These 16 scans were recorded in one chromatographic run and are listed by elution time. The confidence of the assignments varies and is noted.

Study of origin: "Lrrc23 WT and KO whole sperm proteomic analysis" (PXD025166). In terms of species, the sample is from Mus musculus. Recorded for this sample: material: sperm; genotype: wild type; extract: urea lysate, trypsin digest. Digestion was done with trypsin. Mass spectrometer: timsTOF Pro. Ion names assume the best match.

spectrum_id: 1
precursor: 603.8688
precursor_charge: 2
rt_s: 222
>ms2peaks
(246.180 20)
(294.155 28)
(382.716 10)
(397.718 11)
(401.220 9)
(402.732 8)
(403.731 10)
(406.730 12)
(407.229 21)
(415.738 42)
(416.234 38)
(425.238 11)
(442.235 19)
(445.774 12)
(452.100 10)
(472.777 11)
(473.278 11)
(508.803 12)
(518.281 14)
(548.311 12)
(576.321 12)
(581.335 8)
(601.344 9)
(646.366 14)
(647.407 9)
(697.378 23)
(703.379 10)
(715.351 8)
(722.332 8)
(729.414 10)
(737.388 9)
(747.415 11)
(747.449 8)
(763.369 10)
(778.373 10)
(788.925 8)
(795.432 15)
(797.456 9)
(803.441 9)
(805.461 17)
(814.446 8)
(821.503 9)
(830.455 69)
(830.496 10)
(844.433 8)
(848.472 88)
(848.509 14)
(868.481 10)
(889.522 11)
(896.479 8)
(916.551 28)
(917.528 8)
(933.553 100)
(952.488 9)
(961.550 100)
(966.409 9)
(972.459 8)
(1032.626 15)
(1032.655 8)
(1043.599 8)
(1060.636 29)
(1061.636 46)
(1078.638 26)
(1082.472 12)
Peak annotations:
246.18,y2
415.74,b7-H2O^2
416.23,b7-NH3^2
472.78,b8-NH3^2
473.28,b8-NH3^2 iso1
646.37,b5
729.41,b6-H2O
747.42,b6
830.46,b7-H2O
848.47,b7
933.55,a8
961.55,b8
1032.63,a9
1043.60,b9-NH3
1060.64,b9
ID: [+57.0215]-RVHPVTTLVK - speculative; alternatively RVH[+57.0215]PVTTLVK - speculative
Measured neutral mass: 1205.723 Da

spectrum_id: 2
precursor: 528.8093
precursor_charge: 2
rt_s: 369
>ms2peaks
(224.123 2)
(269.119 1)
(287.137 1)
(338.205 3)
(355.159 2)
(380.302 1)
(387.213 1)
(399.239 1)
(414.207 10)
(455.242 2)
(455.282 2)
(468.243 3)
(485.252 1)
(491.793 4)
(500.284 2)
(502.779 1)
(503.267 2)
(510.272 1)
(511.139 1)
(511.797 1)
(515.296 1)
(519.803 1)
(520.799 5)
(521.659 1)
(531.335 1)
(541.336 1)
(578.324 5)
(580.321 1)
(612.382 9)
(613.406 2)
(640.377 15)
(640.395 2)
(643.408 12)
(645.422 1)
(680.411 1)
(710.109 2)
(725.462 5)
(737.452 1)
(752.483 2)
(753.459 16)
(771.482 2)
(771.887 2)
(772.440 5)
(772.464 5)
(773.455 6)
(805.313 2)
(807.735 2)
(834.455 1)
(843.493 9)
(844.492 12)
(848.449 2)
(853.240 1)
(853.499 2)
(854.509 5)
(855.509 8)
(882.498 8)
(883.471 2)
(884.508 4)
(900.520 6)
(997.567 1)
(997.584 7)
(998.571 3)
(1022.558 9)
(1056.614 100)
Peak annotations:
287.14,y2-NH3
399.24,y3-H2O
414.21,b3
510.27,b4-NH3
519.80,precursor-H2O^2
612.38,a5
640.38,b5
643.41,y5
725.46,a6
753.46,b6
772.46,y6
843.49,y7
854.51,a7
882.50,b7
1056.61,precursor
ID: [+57.0215]-RAELILER - tentative
Measured neutral mass: 1055.604 Da

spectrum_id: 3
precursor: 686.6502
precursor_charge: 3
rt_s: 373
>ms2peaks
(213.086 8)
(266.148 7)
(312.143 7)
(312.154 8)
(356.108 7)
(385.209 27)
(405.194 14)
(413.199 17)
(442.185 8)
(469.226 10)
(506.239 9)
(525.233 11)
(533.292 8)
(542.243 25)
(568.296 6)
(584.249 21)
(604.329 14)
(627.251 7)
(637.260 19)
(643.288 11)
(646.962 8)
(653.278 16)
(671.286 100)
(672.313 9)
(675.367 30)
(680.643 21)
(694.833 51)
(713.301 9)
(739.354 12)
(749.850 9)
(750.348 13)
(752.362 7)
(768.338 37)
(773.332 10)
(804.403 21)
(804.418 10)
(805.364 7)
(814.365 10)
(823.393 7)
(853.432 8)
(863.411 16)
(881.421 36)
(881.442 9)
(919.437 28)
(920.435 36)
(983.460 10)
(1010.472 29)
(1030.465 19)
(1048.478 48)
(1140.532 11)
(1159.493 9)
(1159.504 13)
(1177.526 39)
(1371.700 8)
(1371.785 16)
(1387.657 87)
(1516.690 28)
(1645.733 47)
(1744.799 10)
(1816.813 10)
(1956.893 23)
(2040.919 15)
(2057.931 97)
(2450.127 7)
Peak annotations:
213.09,b2-H2O
405.19,y3
413.20,b4-H2O
469.23,int(PLEE)
533.29,y4
542.24,b5-H2O
604.33,y5
643.29,a6
653.28,b6-H2O
671.29,b6
675.37,y6
680.64,precursor-H2O^3
713.30,int(PLEEDE)
749.85,y13^2
750.35,y13^2 iso1
768.34,b7
804.40,y7
805.36,y14-H2O^2
814.37,y14^2
853.43,a8
863.41,b8-H2O
881.42,b8
919.44,y8
1010.47,b9
1030.47,y9-H2O
1048.48,y9
1159.50,y10-H2O
1177.53,y10
1387.66,y12
1956.89,y17
2057.93,precursor
ID: TETVEE[-18.0106]PLEEDEAAKEEK - speculative; alternatively T[-18.0106]ETVEEPLEEDEAAKEEK - speculative; alternatively TETVE[-18.0106]EPLEEDEAAKEEK - speculative; alternatively TE[-18.0106]TVEEPLEEDEAAKEEK - speculative
Protein's organism: Mus musculus | Measured neutral mass: 2056.929 Da

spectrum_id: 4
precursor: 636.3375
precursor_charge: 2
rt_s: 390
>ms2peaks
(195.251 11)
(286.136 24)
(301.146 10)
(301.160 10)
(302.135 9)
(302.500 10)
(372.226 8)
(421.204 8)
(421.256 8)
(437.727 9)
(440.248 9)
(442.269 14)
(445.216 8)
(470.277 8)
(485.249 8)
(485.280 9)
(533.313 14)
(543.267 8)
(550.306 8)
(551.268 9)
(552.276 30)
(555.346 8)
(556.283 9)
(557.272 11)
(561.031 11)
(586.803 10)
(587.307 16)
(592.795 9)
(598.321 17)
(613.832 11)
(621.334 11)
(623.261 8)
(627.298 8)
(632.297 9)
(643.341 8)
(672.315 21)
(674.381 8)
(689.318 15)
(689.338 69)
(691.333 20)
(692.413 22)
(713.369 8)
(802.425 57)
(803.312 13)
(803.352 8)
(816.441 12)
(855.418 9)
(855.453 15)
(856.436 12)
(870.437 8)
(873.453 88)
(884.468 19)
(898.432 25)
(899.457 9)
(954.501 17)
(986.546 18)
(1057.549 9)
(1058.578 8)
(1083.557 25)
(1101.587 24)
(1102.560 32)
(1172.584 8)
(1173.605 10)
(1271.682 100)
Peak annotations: none made
ID: no confident match
Measured neutral mass: 1270.660 Da

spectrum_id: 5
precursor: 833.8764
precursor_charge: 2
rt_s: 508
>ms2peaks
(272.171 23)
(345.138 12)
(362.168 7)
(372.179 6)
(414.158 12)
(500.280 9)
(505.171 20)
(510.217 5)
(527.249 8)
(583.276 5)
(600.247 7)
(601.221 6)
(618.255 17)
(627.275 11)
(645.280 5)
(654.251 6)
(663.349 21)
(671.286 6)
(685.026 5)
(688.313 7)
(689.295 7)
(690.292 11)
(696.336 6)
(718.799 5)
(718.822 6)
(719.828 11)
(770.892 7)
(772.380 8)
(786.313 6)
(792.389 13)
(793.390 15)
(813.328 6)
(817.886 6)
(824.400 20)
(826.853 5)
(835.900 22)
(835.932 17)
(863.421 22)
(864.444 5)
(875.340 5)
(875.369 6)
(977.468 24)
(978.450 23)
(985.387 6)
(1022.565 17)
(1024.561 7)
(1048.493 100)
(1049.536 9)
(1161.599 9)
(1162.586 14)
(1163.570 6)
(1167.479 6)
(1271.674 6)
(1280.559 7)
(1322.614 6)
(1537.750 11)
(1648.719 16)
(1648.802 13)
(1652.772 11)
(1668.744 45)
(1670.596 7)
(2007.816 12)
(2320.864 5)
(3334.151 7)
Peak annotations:
272.17,y2
345.14,b3
500.28,y4
505.17,b4
600.25,b5-H2O
601.22,b5-NH3
618.26,b5
663.35,y5
671.29,b6-H2O
689.30,b6
690.29,b6 iso1
786.31,b7-NH3
792.39,y6
793.39,y6 iso1
863.42,y7
977.47,y8
985.39,b9-H2O
1048.49,y9
1161.60,y10
ID: TENC[+57.0215]IANAEYIDPR with an M+1 precursor - fair; alternatively TENC[+57.0215]IAN[+0.9840]AEYIDPR - speculative
Protein's organism: Mus musculus | Measured neutral mass: 1665.738 Da (M+1 peak)

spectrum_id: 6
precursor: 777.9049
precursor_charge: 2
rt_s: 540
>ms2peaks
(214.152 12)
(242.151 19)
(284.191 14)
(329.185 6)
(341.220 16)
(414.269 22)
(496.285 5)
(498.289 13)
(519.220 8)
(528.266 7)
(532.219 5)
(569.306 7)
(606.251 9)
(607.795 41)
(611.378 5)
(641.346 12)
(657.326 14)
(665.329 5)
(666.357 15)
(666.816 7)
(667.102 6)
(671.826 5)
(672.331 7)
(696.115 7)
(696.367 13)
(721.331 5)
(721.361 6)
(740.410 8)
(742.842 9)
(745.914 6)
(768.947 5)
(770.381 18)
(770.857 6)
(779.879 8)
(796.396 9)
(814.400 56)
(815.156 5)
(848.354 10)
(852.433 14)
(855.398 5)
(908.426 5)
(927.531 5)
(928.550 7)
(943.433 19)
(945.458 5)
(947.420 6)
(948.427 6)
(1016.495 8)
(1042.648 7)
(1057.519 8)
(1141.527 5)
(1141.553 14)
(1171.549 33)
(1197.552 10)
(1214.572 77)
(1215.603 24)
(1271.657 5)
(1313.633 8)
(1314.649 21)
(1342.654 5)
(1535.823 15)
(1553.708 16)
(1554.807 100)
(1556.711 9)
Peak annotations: none made
ID: unidentified
Measured neutral mass: 1553.795 Da

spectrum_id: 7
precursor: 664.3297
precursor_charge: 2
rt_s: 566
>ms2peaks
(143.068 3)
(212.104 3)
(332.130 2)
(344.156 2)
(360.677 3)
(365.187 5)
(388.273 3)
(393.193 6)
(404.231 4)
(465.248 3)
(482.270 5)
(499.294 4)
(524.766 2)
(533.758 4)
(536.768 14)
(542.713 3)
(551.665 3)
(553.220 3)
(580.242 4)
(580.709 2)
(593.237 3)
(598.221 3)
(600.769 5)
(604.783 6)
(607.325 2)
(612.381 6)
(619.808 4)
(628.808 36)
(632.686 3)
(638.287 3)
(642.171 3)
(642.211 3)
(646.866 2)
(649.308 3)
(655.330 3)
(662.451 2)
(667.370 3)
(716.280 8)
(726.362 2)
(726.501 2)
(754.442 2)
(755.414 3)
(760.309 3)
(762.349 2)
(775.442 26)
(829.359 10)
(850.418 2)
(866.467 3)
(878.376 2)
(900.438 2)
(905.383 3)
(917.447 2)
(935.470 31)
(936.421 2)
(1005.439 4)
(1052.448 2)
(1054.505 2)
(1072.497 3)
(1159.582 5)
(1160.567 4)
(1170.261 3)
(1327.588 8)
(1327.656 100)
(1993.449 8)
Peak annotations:
393.19,b4
482.27,y4-NH3
499.29,y4
536.77,y8^2
553.22,b5
612.38,y5
619.81,y10-H2O^2
628.81,y10^2
655.33,precursor-H2O^2
716.28,b6
775.44,y6
829.36,b7
935.47,y7
1159.58,y9
1327.66,precursor
ID: APSHC[+57.0215]YLPNLR - firm
Modifications: carbamidomethylation on C5 | Molecular formula: C58H90N18O16S | Intensity explained: 63% | Cleavages seen: 7 of 10 | Protein's organism: Mus musculus | Measured neutral mass: 1326.645 Da

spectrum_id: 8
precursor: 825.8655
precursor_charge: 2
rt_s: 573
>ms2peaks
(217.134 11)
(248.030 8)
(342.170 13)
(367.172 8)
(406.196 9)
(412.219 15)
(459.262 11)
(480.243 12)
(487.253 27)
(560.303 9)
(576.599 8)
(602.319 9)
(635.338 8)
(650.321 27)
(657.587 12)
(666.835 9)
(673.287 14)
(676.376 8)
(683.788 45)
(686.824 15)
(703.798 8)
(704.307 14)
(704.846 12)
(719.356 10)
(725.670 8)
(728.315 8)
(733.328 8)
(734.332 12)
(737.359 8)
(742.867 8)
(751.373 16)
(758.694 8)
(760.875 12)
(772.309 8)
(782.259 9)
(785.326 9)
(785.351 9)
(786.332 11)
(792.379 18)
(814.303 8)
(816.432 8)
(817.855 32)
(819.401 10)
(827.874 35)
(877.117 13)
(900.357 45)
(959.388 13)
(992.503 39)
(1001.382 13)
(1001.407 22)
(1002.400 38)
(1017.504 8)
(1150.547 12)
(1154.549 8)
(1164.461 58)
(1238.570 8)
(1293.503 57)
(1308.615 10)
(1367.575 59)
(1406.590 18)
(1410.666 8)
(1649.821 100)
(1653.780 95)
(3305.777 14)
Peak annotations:
217.13,a2
406.20,int(LEY)
459.26,a4
487.25,b4
650.32,b5
703.80,y11^2
751.37,b6
785.33,y6
900.36,y7
1001.41,y8
1164.46,y9
1293.50,y10
1406.59,y11
ID: MLLEYTDSSYDE[+57.0215]K - speculative; alternatively MLLEYTDSSYD[+57.0215]EK - speculative; alternatively MLLEYTD[+57.0215]SSYDEK - speculative
Measured neutral mass: 1649.716 Da

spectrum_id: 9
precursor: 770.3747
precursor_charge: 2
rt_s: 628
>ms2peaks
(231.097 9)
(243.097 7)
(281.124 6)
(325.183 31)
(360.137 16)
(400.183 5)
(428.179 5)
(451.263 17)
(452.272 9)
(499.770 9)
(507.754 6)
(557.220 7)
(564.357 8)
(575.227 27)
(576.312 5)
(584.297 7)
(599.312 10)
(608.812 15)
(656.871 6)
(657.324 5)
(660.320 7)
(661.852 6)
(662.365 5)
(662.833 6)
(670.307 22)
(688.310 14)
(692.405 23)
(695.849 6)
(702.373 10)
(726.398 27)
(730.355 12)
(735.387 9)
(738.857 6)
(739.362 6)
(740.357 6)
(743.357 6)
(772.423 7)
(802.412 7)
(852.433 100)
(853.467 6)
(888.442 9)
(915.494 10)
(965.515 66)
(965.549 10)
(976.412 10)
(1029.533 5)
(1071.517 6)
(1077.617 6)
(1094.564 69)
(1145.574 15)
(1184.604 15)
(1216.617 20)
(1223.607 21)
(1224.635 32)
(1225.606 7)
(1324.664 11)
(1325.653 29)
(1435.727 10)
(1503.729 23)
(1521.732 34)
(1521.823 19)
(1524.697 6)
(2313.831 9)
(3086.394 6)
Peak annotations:
231.10,int(TE)
360.14,int(TEE)
428.18,b4-H2O
451.26,y3
557.22,b5-H2O
564.36,y4
575.23,b5
660.32,a6
662.83,y10^2
670.31,b6-H2O
688.31,b6
692.41,y5
852.43,y6
965.52,y7
976.41,b8
1094.56,y8
1223.61,y9
1324.66,y10
ID: [+57.0215]-GTTEEIC[+57.0215]QIYLR - tentative
Measured neutral mass: 1538.735 Da

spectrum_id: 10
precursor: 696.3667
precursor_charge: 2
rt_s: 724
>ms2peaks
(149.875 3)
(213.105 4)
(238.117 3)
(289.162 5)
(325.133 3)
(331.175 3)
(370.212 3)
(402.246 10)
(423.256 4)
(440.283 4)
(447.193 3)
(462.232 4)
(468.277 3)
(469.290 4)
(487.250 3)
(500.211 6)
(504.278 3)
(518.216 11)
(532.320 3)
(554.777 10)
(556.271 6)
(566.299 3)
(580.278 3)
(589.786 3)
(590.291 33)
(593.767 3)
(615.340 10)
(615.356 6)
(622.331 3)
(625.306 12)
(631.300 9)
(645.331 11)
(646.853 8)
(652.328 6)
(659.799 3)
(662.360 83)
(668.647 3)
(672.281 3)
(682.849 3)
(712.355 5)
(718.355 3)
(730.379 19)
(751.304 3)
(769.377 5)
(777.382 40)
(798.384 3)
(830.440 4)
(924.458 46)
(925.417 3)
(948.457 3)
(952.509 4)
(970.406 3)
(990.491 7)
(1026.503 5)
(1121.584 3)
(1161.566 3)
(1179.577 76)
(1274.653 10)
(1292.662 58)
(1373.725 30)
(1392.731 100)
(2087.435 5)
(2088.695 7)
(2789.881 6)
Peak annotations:
289.16,y3
402.25,y4
440.28,a5
468.28,b5
554.78,y10^2
590.29,y11^2
615.36,b6
645.33,y6-NH3
662.36,y6
712.36,b7-H2O
730.38,b7
777.38,y7
924.46,y8
990.49,b9
1161.57,y11-H2O
1179.58,y11
1274.65,y12-H2O
1292.66,y12
ID: VLAT[-18.0106]TFDPYLGGR - tentative; alternatively VLATT[-18.0106]FDPYLGGR - tentative
Protein's organism: Mus musculus | Measured neutral mass: 1390.719 Da

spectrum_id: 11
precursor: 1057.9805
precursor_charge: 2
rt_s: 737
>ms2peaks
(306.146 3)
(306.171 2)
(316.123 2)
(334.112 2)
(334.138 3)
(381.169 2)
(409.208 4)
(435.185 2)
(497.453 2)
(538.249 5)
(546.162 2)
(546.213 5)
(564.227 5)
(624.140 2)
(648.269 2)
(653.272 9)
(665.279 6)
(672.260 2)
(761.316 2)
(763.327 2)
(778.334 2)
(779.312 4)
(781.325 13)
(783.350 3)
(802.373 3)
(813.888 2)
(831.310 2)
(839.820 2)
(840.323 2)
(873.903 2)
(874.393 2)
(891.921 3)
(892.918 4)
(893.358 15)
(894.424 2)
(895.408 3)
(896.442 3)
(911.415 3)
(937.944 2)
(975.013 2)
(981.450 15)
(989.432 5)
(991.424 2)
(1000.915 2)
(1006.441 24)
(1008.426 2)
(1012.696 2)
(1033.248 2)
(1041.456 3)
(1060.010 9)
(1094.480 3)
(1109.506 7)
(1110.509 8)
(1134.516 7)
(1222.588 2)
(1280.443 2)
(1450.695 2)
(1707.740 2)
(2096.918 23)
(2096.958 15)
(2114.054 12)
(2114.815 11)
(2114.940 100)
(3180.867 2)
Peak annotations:
306.15,a2
334.14,b2
409.21,y3
435.19,b3
538.25,y4
546.21,b4-H2O
564.23,b4
653.27,y5
665.28,b5
761.32,b6-H2O
763.33,y6-H2O
779.31,b6
781.33,y6
893.36,b7
894.42,y7
981.45,y8
989.43,b8-NH3
1006.44,b8
1109.51,y9
1110.51,y9 iso1
1134.52,b9
1222.59,y10
1450.70,y12
2114.94,precursor
ID: [+57.0215]-FETETNNIQSIQDEFDK - fair
Measured neutral mass: 2113.946 Da

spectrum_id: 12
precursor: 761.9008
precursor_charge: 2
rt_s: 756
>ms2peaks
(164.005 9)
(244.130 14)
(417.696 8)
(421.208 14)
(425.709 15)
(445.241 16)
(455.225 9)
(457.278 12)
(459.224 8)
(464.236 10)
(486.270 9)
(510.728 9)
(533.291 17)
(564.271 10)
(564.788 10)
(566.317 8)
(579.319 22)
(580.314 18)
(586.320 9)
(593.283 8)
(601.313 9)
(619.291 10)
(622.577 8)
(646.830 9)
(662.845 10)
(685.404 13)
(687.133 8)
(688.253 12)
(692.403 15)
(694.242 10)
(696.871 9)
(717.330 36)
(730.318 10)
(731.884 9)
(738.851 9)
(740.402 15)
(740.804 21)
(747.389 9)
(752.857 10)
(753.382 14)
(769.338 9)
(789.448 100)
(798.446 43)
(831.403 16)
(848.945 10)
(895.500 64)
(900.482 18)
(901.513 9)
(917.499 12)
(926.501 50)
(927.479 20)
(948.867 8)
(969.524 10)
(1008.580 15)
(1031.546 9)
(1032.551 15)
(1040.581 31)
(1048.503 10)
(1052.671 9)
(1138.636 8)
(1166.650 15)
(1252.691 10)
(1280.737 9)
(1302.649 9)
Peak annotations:
564.79,y9-NH3^2
579.32,y4
692.40,y5
717.33,b6-NH3
753.38,precursor-NH3^2
789.45,y6
831.40,b7
900.48,y7-NH3
917.50,y7
1031.55,y8
ID: TLYNNQPID[+57.0215]FLK - speculative
Measured neutral mass: 1521.787 Da

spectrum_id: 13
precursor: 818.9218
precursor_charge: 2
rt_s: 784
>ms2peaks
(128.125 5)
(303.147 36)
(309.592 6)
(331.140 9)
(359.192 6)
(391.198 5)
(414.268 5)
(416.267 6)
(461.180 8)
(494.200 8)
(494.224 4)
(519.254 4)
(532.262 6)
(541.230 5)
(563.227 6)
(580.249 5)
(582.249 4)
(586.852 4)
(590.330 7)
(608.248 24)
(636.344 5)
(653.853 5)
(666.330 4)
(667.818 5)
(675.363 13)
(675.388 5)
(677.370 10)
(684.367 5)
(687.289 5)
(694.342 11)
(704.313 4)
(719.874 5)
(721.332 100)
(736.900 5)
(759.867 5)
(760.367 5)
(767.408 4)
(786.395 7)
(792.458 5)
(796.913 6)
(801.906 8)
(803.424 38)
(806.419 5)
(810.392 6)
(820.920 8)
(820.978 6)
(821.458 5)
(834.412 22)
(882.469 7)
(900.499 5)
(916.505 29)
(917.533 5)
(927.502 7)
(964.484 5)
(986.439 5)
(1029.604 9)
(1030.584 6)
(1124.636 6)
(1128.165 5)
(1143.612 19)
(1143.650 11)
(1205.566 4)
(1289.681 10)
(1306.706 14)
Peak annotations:
303.15,a2
331.14,b2
391.20,int(IYN)
414.27,y4
494.20,b3
580.25,a4
608.25,b4
653.85,y12^2
675.36,y7
704.31,b5-NH3
721.33,b5
786.40,y8-NH3
803.42,y8
806.42,a6
834.41,b6
916.51,y9
1029.60,y10
1143.65,y11
1205.57,b10-H2O
1289.68,y12-NH3
1306.71,y12
ID: [+57.0215]-C[+57.0215]IYNLLQSSSPAVK - fair
Measured neutral mass: 1635.829 Da

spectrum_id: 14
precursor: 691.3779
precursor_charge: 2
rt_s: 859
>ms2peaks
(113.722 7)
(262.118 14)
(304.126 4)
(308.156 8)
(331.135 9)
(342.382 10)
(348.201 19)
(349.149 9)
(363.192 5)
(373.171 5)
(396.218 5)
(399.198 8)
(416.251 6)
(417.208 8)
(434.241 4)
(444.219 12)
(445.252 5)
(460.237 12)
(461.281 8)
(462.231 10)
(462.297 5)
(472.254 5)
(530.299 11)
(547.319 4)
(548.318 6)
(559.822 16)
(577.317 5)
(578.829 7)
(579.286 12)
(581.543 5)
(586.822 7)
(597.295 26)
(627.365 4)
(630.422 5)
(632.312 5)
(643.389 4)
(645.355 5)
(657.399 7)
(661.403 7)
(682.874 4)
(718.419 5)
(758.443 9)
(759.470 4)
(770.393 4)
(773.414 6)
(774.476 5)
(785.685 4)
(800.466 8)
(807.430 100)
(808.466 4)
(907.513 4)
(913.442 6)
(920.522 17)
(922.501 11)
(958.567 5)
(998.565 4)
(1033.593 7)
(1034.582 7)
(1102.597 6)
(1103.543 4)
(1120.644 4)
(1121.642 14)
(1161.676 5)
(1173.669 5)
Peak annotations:
262.12,b2
331.14,b3-H2O
348.20,int(PIH)
349.15,b3
363.19,y4
444.22,b4-H2O
445.25,int(PIHP)
460.24,y5
461.28,int(LPIH)
462.23,b4
559.82,b10^2
579.29,y6-H2O
597.30,y6
682.87,precursor-NH3^2
807.43,y8
920.52,y9
922.50,b8
1033.59,y10
1120.64,y11
ID: [+57.0215]-FGSLLPIHPVTSG - fair
Measured neutral mass: 1380.741 Da

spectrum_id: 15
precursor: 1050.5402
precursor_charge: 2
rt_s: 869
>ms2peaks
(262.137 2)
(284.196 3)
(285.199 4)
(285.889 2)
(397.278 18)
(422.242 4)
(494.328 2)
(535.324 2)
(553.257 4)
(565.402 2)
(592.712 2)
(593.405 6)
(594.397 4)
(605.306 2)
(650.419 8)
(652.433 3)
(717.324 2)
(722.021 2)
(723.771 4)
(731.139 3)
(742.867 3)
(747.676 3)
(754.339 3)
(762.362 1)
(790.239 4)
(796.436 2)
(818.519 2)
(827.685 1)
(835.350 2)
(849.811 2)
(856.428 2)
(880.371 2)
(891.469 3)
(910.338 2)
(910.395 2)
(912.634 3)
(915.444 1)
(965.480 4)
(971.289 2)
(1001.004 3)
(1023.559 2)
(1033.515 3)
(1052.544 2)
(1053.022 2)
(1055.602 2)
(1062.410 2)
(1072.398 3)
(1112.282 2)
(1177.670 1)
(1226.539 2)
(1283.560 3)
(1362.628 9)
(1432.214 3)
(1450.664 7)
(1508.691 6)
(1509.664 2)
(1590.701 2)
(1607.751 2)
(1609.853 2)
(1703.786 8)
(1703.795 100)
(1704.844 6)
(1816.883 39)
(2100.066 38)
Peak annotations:
262.14,y2
284.20,b2
397.28,b3
494.33,b4
553.26,y4
565.40,a5
593.41,b5
650.42,b6
717.32,y13-NH3^2
754.34,y14^2
818.52,b8
965.48,y18^2
1450.66,y13
1703.80,y16
1816.88,y17
2100.07,precursor
ID: [+57.0215]-LILPVGPAGGNQMLEQYDK - good
Modifications: carbamidomethylation on the N-terminus | Molecular formula: C93H150N24O29S | Intensity explained: 65% | Cleavages seen: 9 of 18 | Protein's organism: Mus musculus | Measured neutral mass: 2099.066 Da

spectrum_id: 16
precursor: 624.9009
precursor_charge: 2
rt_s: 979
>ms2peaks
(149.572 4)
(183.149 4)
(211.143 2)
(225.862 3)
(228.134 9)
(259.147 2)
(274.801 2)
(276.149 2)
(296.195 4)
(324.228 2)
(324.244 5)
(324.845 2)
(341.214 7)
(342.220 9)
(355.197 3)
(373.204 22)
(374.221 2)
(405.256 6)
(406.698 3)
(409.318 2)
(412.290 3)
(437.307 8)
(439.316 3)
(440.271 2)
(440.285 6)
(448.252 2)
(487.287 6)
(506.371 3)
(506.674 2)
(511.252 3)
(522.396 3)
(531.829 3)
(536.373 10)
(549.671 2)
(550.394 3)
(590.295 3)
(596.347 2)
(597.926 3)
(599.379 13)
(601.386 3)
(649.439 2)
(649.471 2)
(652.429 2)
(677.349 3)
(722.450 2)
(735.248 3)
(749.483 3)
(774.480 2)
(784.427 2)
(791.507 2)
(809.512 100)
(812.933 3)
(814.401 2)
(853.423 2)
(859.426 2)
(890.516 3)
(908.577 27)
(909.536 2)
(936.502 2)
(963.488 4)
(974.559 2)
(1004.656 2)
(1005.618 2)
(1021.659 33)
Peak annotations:
183.15,int(PI-CO)
211.14,int(PI)
228.13,b2
276.15,y2
324.23,int(PIL)
341.21,b3
355.20,y3-H2O
373.20,y3
405.26,y7^2
412.29,a4
437.31,int(PILL)
440.29,b4
599.38,y5
791.51,y7-H2O
809.51,y7
908.58,y8
1004.66,y9-NH3
1021.66,y9
ID: [+57.0215]-GLLVPILLPEK - fair
Measured neutral mass: 1247.787 Da